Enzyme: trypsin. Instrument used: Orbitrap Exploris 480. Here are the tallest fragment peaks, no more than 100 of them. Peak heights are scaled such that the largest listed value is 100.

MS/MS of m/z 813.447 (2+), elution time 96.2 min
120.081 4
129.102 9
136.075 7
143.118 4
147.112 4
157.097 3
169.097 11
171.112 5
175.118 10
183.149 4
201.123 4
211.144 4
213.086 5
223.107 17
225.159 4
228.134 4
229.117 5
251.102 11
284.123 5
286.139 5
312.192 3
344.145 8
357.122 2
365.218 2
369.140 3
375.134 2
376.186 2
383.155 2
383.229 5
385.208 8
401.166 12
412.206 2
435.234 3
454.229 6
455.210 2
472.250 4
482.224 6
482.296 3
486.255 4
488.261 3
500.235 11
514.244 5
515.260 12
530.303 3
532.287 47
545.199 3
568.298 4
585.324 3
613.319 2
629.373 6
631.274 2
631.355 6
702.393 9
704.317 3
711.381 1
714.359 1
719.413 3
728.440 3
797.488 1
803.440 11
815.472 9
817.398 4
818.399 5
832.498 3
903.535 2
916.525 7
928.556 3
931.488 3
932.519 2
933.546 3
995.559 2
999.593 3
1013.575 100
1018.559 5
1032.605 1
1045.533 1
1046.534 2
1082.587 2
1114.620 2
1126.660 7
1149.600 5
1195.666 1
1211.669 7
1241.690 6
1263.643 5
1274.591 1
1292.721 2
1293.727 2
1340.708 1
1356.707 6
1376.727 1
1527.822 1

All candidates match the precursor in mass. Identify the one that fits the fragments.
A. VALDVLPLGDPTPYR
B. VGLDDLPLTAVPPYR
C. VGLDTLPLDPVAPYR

Pick B, VGLDDLPLTAVPPYR. Matched ions (b and y): 3 for A, 15 for B and 8 for C.

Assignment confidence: 99%
Ion assignments: 129.10 a2 | 136.08 immonium Y | 143.12 internal GL-CO | 157.10 b2 | 171.11 internal GL | 175.12 y1 | 183.15 internal LP-CO | 201.12 internal LD-CO | 211.14 internal LP | 229.12 internal LD | 286.14 internal GLD | 312.19 internal PLT | 344.15 internal LDD | 365.22 internal AVPP | 383.23 internal PLTA | 385.21 b4 | 401.17 internal GLDD | 435.23 y3 | 482.22 b5-H2O | 482.30 internal PLTAV | 500.24 b5 | 515.26 y4-NH3 | 532.29 y4 | 585.32 a6 | 613.32 b6 | 631.36 y5 | 702.39 y6 | 803.44 y7 | 916.53 y8 | 1013.58 y9 | 1126.66 y10 | 1241.69 y11 | 1356.71 y12
Probable co-eluting peptide: SYLNMDAIMEAIKK (2+), giving 147.11 y1 | 251.10 b2 | 719.41 y6 | 832.50 y7 | 903.54 y8 | 1018.56 y9 | 1149.60 y10 | 1263.64 y11 | 1376.73 y12